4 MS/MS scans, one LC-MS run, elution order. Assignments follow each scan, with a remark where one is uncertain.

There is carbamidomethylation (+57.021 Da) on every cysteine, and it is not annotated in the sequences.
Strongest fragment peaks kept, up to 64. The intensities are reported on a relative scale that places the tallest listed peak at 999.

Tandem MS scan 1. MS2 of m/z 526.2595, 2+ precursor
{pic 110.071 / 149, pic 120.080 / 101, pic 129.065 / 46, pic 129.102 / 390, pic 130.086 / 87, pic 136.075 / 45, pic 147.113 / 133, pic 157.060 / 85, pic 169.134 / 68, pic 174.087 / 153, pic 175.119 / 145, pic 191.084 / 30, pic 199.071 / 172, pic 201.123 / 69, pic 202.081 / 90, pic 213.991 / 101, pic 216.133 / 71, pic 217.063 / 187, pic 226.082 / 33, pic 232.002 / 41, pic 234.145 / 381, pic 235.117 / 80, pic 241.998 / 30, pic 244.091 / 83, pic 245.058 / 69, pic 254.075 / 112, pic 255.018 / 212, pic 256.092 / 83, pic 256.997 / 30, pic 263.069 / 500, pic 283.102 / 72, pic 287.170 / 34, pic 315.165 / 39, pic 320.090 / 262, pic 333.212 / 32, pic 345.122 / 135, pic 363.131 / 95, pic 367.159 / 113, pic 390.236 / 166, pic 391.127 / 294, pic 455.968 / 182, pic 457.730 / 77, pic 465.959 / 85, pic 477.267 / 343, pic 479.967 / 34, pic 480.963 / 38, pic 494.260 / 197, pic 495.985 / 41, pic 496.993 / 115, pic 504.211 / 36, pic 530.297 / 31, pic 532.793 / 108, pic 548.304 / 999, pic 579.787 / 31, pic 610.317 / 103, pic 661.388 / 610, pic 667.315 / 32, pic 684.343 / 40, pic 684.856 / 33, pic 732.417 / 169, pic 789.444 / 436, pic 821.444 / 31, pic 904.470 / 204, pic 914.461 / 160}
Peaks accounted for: 147.113 is y1 +K | 234.145 is y2 +S | 333.212 is y3 +V | 390.236 is y4 +G | 477.267 is y5 +S | 548.304 is y6 +A | 661.388 is y7 +I | 732.417 is y8 +A | 789.444 is y9 +G | 904.470 is y10 +D | 263.069 is b2 +M[Oxidation]D | 320.090 is b3 +G | 391.127 is b4 +A | 504.211 is b5 +I | 129.102 is y1-H2O | 130.086 is y1-NH3 | 216.133 is y2-H2O | 530.297 is y6-H2O | 199.071 is b2-CH4SO | 245.058 is b2-H2O | 256.092 is b3-CH4SO | 363.131 is a4 | 494.260 is parent-CH4SO++ | 129.065 is int. GA | 244.091 is int. DGA | 315.165 is int. ASGV
Peptide call: M[Oxidation]DGAIASGVSK
Confidence in the match: 99%
Mass error: +2.7 ppm
Observed mass: 1050.504 Da

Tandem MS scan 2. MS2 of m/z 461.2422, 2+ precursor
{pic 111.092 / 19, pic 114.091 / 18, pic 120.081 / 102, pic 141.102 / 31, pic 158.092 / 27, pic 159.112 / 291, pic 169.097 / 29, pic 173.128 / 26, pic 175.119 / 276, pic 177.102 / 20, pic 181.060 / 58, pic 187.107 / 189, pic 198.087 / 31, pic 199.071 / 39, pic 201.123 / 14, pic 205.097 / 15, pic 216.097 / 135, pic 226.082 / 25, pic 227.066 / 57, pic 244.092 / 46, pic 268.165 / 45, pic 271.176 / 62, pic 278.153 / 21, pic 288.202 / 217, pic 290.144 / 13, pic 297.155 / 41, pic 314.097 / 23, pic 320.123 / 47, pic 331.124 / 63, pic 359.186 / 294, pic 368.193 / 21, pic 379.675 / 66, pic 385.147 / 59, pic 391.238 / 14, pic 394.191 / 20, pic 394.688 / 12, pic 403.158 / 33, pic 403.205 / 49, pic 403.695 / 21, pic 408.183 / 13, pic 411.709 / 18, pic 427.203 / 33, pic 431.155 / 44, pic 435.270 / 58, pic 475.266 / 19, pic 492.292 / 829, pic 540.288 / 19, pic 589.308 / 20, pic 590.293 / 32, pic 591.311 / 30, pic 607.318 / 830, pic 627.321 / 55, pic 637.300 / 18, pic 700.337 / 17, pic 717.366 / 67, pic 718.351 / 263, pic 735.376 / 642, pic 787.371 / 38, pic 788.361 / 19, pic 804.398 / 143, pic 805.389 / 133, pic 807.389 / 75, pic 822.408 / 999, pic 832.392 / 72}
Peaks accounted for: 175.119 is y1 +R | 288.202 is y2 +L | 435.270 is y3 +F | 492.292 is y4 +G | 607.318 is y5 +D | 735.376 is y6 +Q | 368.193 is y6++ | 822.408 is y7 +S | 411.709 is y7++ | 187.107 is b2 +VS | 158.092 is y1-NH3 | 271.176 is y2-NH3 | 475.266 is y4-NH3 | 589.308 is y5-H2O | 590.293 is y5-NH3 | 717.366 is y6-H2O | 718.351 is y6-NH3 | 359.186 is y6-H2O++ | 804.398 is y7-H2O | 805.389 is y7-NH3 | 169.097 is b2-H2O | 297.155 is b3-H2O | 159.112 is a2 | 177.102 is int. GF-CO | 198.087 is int. SQ-H2O | 205.097 is int. GF | 216.097 is int. SQ | 244.092 is int. QD | 320.123 is int. DGF | 331.124 is int. SQD | 120.081 is immonium F
Peptide call: VSQDGFLR
Confidence in the match: 99%
Mass error: -1.9 ppm
Observed mass: 920.470 Da

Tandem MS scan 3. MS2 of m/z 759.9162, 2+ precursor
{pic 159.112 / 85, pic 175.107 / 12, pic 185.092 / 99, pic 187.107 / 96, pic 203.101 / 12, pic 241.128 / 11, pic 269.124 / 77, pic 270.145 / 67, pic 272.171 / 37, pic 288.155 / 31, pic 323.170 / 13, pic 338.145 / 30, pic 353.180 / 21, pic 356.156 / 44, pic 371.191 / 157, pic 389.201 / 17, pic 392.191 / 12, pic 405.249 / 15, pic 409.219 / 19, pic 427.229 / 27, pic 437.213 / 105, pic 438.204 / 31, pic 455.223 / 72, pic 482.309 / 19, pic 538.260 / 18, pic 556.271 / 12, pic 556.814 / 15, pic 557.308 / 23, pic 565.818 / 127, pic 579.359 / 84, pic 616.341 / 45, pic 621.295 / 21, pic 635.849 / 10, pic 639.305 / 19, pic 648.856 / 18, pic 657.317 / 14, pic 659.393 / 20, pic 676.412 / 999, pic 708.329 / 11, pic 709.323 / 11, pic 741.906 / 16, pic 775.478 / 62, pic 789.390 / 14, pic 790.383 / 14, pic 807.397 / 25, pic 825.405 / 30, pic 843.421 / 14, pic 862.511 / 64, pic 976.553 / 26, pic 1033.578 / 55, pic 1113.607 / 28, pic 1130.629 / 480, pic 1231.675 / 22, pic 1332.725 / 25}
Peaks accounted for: 272.171 is y2 +PR | 482.309 is y4 +PL | 579.359 is y5 +P | 676.412 is y6 +P | 775.478 is y7 +V | 862.511 is y8 +S | 976.553 is y9 +N | 1033.578 is y10 +G | 1130.629 is y11 +P | 565.818 is y11++ | 1231.675 is y12 +T | 616.341 is y12++ | 1332.725 is y13 +T | 187.107 is b2 +SV | 288.155 is b3 +T | 389.201 is b4 +T | 657.317 is b7 +PGN | 843.421 is b9 +SV | 1113.607 is y11-NH3 | 556.814 is y11-H2O++ | 557.308 is y11-NH3++ | 270.145 is b3-H2O | 371.191 is b4-H2O | 639.305 is b7-H2O | 825.405 is b9-H2O | 159.112 is a2 | 175.107 is int. TT-CO | 185.092 is int. TT-H2O | 203.101 is int. TT | 269.124 is int. PGN | 356.156 is int. PGNS | 405.249 is int. PPPL | 455.223 is int. PGNSV
Peptide call: SVTTPGNSVPPPLPR
Confidence in the match: 99%
Mass error: -1.5 ppm
Observed mass: 1517.818 Da

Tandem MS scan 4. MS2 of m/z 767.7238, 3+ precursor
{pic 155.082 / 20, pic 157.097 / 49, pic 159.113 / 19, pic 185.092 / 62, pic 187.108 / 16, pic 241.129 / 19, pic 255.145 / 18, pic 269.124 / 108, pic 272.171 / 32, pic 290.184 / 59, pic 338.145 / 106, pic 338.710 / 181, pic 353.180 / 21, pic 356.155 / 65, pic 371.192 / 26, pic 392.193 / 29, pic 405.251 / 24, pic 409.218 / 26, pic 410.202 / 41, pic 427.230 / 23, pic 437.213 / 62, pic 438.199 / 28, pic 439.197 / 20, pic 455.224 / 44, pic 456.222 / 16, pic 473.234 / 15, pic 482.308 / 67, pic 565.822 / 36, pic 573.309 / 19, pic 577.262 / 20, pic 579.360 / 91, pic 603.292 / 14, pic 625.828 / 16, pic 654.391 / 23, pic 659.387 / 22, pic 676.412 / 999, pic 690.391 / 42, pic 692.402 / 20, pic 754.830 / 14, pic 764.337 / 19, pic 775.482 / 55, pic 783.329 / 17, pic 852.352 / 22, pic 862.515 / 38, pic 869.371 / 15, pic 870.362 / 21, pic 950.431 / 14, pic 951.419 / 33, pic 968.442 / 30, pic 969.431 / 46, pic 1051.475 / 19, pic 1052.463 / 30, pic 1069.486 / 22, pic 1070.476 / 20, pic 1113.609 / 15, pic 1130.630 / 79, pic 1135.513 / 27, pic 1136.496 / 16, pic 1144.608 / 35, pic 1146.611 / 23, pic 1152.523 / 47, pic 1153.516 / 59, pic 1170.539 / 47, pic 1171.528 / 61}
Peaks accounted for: 272.171 is y2 +PR | 482.308 is y4 +PL | 579.360 is y5 +P | 290.184 is y5++ | 676.412 is y6 +P | 338.710 is y6++ | 775.482 is y7 +V | 862.515 is y8 +S | 1130.630 is y11 +PGN | 565.822 is y11++ | 185.092 is b2 +SP | 353.180 is b4 +PA | 410.202 is b5 +G | 869.371 is b10 | 968.442 is b11 +V | 1069.486 is b12 +T | 1170.539 is b13 +T | 255.145 is y2-NH3 | 659.387 is y6-NH3 | 1113.609 is y11-NH3 | 392.193 is b5-H2O | 764.337 is b9-H2O | 852.352 is b10-NH3 | 950.431 is b11-H2O | 951.419 is b11-NH3 | 1051.475 is b12-H2O | 1052.463 is b12-NH3 | 1152.523 is b13-H2O | 1153.516 is b13-NH3 | 157.097 is a2 | 155.082 is int. PG | 159.113 is int. SV-CO | 187.108 is int. SV | 269.124 is int. PGN | 356.155 is int. PGNS | 405.251 is int. PPPL | 455.224 is int. PGNSV
Peptide call: SPPAGSNGNSVTTPGNSVPPPLPR with an M+1 precursor
Confidence in the match: 70%
Alternatives: SPPAGSN[Deamidated]GNSVTTPGNSVPPPLPR 15%
Observed mass: 2300.150 Da (M+1 peak)

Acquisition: Organism of origin: Homo sapiens. Fragmentation method: HCD.